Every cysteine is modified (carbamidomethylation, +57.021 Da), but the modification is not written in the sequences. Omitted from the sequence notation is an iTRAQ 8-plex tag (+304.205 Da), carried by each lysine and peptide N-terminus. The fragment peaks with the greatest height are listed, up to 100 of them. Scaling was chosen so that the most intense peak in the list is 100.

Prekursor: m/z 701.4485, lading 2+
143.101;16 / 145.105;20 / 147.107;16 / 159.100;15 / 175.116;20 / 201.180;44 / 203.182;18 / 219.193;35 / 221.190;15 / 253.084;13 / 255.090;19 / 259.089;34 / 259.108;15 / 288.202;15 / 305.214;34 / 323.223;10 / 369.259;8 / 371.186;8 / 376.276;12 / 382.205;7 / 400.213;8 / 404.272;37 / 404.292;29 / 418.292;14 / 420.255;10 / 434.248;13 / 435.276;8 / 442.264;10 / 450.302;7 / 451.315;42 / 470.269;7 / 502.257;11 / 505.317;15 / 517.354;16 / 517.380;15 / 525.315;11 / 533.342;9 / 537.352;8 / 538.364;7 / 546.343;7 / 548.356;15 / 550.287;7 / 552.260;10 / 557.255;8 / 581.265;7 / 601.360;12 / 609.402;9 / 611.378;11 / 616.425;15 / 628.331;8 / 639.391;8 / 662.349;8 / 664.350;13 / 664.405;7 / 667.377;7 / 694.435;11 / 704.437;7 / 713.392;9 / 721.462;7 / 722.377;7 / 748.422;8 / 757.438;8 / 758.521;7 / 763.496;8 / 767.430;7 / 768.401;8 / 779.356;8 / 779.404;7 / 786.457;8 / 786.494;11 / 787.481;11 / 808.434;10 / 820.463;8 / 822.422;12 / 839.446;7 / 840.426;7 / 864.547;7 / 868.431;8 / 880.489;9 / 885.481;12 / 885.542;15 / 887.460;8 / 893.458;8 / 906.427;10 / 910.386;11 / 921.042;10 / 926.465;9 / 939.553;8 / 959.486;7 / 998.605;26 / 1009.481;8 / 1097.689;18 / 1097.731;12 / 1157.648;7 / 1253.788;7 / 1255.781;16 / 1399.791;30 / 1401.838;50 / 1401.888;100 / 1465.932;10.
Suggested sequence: VLVFTSK [0.90]
Modified residues: only the fixed ones; Precursor error: -2.0 ppm; Matched intensity: 21%; Bond coverage: 6 of 6; Neutral mass: 1400.882 Da; Stretches of unproven order: none
Assigned peaks: 1401.888: parent; 451.315: y1; 404.272: b1; 998.605: y6; 517.354: b2; 616.425: b3; 885.542: y5; 376.276: a1; 763.496: b4; 786.457: y4; 639.391: y3; 864.547: b5

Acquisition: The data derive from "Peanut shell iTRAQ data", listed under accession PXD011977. The sample under study is from Arachis hypogaea. Experimental condition: run type: fraction series; material: shell; extract: high-pH reversed-phase peptide fraction; itraq channels: mixed treatment conditions. The sample was digested using trypsin. MS instrument: TripleTOF 5600.